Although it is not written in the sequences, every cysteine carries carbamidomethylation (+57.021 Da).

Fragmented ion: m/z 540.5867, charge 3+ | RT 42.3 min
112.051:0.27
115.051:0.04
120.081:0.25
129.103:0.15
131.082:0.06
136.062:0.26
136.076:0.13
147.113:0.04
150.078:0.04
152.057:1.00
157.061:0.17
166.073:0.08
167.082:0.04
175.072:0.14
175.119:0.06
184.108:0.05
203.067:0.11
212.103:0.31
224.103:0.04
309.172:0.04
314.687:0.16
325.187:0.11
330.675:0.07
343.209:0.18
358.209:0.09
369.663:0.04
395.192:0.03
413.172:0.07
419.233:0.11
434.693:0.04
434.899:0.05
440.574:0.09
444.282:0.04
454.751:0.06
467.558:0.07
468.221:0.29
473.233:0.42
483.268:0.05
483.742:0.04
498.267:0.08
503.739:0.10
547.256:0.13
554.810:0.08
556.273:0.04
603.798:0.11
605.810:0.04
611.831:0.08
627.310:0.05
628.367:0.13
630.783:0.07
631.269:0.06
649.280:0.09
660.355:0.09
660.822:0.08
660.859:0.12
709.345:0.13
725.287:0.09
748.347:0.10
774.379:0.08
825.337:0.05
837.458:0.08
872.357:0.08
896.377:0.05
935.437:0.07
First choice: SDPNLSAPEKAS(+79.97)PAR
Est. probability: 0.99
Modifications: phosphorylation on S12
Molecular formula: C64H107N20O27P
Calculated monoisotopic mass: 1618.7352 Da
Precursor mass error: +1.9 ppm
Bond coverage: 9 of 14
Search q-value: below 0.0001
Species: Homo sapiens
Peaks accounted for:
175.072	a2
175.119	y1
203.067	b2
325.187	internal-PNL
343.209	y3
419.233	y8-H3PO4++
454.751	y9-H3PO4++
468.221	y8++
473.233	y13+++
483.268	y5-H3PO4
498.267	y10-H3PO4++
503.739	y9++
547.256	y10++
554.810	y11-H3PO4++
603.798	y11++
611.831	y12-H3PO4++
660.355	y13-H3PO4++
660.822	y12++
660.859	y13-H3PO4++ isotope
709.345	y6
837.458	y8-H3PO4
935.437	y8

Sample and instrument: Sampled organism(s): Homo sapiens. Cryostat sections lysed in SDS/DTT, alkylated, ethanol precipitated; lysines chemically acetylated with NAS-d3 for global/acetylome, or Fe(III)-IMAC phosphopeptide enrichment; tryptic digestion; nanoLC C18 on Q Exactive HF-X, top20 or top15 DDA. Enzyme: trypsin. Peptide fragmentation: HCD.